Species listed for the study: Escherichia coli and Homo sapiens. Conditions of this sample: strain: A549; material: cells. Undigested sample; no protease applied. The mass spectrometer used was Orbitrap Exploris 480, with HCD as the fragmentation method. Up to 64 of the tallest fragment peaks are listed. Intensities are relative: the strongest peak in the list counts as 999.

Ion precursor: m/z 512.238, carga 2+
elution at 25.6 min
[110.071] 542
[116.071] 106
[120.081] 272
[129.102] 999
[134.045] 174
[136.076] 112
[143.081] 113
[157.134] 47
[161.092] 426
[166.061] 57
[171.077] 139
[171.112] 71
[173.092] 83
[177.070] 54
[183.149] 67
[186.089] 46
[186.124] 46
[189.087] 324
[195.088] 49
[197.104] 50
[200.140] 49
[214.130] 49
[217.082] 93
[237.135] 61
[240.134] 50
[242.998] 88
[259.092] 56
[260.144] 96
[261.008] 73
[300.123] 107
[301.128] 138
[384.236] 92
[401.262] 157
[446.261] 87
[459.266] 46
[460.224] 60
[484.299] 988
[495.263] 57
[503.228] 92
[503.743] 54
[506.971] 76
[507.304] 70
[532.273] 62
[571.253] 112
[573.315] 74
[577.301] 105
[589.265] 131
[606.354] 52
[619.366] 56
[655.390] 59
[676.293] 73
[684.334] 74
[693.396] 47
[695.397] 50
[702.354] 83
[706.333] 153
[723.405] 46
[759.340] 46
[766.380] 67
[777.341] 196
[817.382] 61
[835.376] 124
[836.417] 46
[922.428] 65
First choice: TSEEMKAID, 99%
Modified residues: none
Share of listed intensity explained: 26%
Bonds covered: 7 of 8
Fragment ions: 134.045 = y1 | 446.261 = y4 | 577.301 = y5 | 706.333 = y6 | 835.376 = y7 | 922.428 = y8 | 189.087 = b2 | 777.341 = b7 | 817.382 = y7-H2O | 171.077 = b2-H2O | 300.123 = b3-H2O | 759.340 = b7-H2O | 161.092 = a2 | 503.228 = parent-H2O++ | 460.224 = internal-EMKA